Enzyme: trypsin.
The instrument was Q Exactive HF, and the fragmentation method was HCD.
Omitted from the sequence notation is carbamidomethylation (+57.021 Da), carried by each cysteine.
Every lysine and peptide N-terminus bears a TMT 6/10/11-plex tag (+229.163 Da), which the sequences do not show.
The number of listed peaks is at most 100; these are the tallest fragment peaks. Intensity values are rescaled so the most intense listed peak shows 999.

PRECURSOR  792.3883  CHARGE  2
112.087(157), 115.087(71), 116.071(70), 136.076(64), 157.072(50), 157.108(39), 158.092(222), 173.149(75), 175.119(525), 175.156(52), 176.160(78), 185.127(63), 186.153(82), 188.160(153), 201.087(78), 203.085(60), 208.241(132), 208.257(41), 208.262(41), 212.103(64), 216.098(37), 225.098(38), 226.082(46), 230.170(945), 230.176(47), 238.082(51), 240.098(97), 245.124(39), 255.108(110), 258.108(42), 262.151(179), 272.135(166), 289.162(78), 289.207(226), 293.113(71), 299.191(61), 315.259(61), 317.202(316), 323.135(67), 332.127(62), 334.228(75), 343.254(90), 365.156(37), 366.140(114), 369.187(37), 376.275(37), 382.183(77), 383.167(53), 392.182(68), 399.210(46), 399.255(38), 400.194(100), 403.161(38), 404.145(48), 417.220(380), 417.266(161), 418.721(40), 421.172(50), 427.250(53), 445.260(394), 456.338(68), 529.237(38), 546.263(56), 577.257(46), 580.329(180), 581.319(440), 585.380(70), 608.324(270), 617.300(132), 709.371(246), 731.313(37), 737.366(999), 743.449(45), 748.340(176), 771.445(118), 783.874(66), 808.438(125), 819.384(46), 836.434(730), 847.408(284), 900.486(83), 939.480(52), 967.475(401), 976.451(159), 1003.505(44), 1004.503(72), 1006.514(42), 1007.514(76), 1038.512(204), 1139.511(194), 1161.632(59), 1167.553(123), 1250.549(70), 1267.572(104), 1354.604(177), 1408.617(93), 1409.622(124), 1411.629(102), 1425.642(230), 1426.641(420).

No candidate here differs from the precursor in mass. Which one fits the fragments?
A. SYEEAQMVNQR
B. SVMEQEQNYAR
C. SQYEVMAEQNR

C, sequence SQYEVMAEQNR. Matching b and y ions: 5 for A, 3 for B and 18 for C.

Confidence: secure, 99%
Peak annotations: 112.087 R-NH3 immonium, 136.076 Y immonium, 157.108 y1-H2O, 158.092 y1-NH3, 175.119 y1, 201.087 AE internal, 203.085 MA internal, 230.170 intact tag, 240.098 EQ-H2O internal, 258.108 EQ internal, 272.135 y2-NH3, 289.162 y2, 289.207 a1, 293.113 YE internal, 317.202 b1, 332.127 MAE internal, 392.182 YEV internal, 399.210 y3-H2O, 400.194 y3-NH3, 403.161 QYE-H2O internal, 417.220 y3, 417.266 a2, 421.172 QYE internal, 427.250 b2-H2O, 445.260 b2, 529.237 y4-NH3, 546.263 y4, 580.329 a3, 608.324 b3, 617.300 y5, 709.371 a4, 731.313 y6-NH3, 737.366 b4, 748.340 y6, 783.874 p-NH3²⁺, 808.438 a5, 836.434 b5, 847.408 y7, 939.480 a6, 967.475 b6, 976.451 y8, 1038.512 b7, 1139.511 y9, 1167.553 b8, 1250.549 y10-NH3, 1267.572 y10